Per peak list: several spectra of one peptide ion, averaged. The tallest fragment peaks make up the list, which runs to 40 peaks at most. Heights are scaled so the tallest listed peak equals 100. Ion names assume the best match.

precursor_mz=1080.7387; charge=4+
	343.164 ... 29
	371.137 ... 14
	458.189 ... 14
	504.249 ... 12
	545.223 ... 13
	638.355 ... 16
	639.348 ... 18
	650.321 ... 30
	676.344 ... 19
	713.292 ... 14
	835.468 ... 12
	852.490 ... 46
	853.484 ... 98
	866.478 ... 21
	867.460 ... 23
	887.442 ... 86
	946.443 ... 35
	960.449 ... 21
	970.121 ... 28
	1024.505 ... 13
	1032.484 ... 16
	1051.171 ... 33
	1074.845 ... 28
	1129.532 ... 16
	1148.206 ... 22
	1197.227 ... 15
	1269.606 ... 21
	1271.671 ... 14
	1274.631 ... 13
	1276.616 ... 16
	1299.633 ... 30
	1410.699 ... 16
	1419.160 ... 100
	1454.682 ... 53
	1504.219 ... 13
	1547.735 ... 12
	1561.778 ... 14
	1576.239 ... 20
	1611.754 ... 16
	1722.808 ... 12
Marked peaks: y6 at 676.344, y8 at 887.442, y9 at 1024.505, y12 at 1299.633, y12++ at 650.321, y17++ at 960.449, y22++ at 1269.606, y25++ at 1419.160, y25+++ at 946.443, y26++ at 1454.682, y26+++ at 970.121, y27++ at 1504.219, y28++ at 1547.735, y29++ at 1576.239, y29+++ at 1051.171, y30++ at 1611.754, y30+++ at 1074.845, y32+++ at 1148.206, y33+++ at 1197.227, b3 at 343.164, b4 at 458.189, b5 at 545.223, y9-NH3++ at 504.249, b6-H2O at 713.292
Best match: NDIDSWFGYAGSVAPSDIYNLDRSDFDFGAHPNPSGPYR 90%
Chemical formula: C194H267N51O63; Calculated monoisotopic mass: 4318.9257 Da; Order not fixed by the main ion series: N1-I3, G8-Y9, P15-D17, I18-D22, R23-D27, F28-A30, P32-N33, P34-R39

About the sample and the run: Sample organism: Escherichia coli. The data were collected using HCD fragmentation.